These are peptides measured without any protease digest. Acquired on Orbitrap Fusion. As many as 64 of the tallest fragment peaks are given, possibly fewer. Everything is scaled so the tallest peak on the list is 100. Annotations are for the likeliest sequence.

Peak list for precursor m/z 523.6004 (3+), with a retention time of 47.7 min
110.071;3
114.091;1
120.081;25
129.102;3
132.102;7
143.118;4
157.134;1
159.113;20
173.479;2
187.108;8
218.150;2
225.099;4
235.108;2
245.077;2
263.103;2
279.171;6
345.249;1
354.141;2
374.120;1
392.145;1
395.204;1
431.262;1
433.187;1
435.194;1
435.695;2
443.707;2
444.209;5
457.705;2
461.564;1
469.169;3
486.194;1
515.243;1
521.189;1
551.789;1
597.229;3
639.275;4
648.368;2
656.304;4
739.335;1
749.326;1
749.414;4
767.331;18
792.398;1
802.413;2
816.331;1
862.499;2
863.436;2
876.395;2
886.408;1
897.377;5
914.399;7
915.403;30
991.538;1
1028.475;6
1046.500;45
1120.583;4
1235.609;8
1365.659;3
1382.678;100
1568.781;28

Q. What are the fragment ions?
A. 120.081: imm(F); 159.113: a2+; 187.108: b2+; 218.150: y2+; 235.108: internal FD-CO; 245.077: internal DE; 263.103: internal FD; 374.120: internal DEE; 392.145: internal FDE; 461.564: y12+++; 521.189: internal FDEE; 551.789: y10-H2O++; 648.368: y6+; 749.414: y7+; 862.499: y8+; 991.538: y9+; 1120.583: y10+; 1235.609: y11+; 1365.659: y12-NH3+; 1382.678: y12+; 1568.781: precursor+

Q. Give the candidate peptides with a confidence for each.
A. SVFDEELTNTSKKA
How sure: 99%
Alternative assignments: none in contention